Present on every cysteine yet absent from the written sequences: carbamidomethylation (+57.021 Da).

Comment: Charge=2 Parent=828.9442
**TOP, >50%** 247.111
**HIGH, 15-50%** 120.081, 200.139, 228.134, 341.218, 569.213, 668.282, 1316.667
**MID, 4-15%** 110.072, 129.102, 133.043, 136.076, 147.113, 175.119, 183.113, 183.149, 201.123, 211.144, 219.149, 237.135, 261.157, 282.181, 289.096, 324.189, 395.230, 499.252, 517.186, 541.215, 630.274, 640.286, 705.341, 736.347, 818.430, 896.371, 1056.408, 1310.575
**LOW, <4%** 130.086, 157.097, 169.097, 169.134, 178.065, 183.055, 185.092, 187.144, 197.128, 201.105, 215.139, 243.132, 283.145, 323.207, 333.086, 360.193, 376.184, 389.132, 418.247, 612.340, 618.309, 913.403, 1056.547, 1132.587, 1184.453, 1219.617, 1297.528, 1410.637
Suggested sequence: NLIPSSNLLSELDNK (almost certain)
Mods: none
Formula: C71H121N19O26
Error: +0.5 ppm
Neutral mass: 1655.874 Da
Order not shown by the fragments: N1-L2, N7-L8, E11-L12
Peaks accounted for:
  200.139 a2
  228.134 b2
  1316.667 y12
  341.218 b3
  129.102 y1-H2O
  705.341 y6
  261.157 y2
  147.113 y1
  499.252 PSSNL internal
  324.189 b3-NH3
  818.430 y7
  130.086 y1-NH3
  612.340 b6
  1219.617 y11
  323.207 b3-H2O
  1132.587 y10
  376.184 y3
  618.309 y5

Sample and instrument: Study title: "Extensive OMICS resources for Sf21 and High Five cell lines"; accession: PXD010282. Organisms in this study: Spodoptera frugiperda and Trichoplusia ni. Conditions of this sample: strain: Sf21; material: cells; extract: tryptic peptides, high pH reversed-phase prefractionated; method: MaxQuant Andromeda peak list, HCD FTMS. enzyme=trypsin. Fragments with a clear isotope pattern were recalculated as singly charged ions.